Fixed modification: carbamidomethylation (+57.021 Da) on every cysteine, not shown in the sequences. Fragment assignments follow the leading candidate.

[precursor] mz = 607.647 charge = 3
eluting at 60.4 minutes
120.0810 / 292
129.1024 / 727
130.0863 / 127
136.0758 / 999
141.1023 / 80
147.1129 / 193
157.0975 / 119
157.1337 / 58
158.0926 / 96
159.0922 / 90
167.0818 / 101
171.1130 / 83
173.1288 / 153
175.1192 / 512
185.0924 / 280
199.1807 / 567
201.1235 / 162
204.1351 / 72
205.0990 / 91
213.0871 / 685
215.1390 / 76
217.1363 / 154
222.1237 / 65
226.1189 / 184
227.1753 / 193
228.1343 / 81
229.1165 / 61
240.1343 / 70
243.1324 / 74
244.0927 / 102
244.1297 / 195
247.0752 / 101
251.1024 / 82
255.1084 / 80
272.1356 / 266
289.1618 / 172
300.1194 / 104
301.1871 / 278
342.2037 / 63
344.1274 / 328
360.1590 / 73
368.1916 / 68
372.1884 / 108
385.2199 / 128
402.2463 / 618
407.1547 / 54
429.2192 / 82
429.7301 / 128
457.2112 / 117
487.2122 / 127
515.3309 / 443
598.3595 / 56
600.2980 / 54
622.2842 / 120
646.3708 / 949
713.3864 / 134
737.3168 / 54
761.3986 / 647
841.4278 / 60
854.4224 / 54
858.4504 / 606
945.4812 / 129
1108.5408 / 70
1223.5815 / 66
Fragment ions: 136.08 (Imm-Y); 157.10 (SP-CO internal); 158.09 (y1-NH3); 167.08 (SP-H2O internal); 175.12 (y1); 185.09 (SP internal); 199.18 (a2); 201.12 (LD-CO internal); 213.09 (PD internal); 227.18 (b2); 228.13 (IN internal); 229.12 (LD internal); 244.09 (QD internal); 244.13 (DK internal); 247.08 (DM internal); 251.10 (YS internal); 272.14 (y2-NH3); 289.16 (y2); 300.12 (SPD internal); 342.20 (b3); 344.13 (PDM internal); 360.16 (DMI internal); 372.19 (DKQ internal); 385.22 (y3-NH3); 402.25 (y3); 407.15 (QDY internal); 429.73 (y7 2+); 457.21 (PDMI internal); 487.21 (DKQD internal); 515.33 (y4); 598.36 (b5); 646.37 (y5); 713.39 (b6); 761.40 (y6); 841.43 (y7-NH3); 854.42 (y14 2+); 858.45 (y7); 945.48 (y8); 1108.54 (y9); 1223.58 (y10)
Candidates:
  ILDKQDYSPDMIINR [high]
Matched intensity: 75% | Bonds covered: 13 of 14 | From protein: Carboxylesterase family protein (TDE_0521, Q73QC2) | Neutral mass: 1819.919 Da | Stretches of unproven order: K4-Q5

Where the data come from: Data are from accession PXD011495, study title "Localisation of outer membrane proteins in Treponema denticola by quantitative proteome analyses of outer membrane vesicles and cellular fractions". Sample origin: Treponema denticola ATCC 35405. The sample: strain: ATCC 35405. The protein sample was treated with trypsin for digestion. Acquisition: HCD on Q Exactive.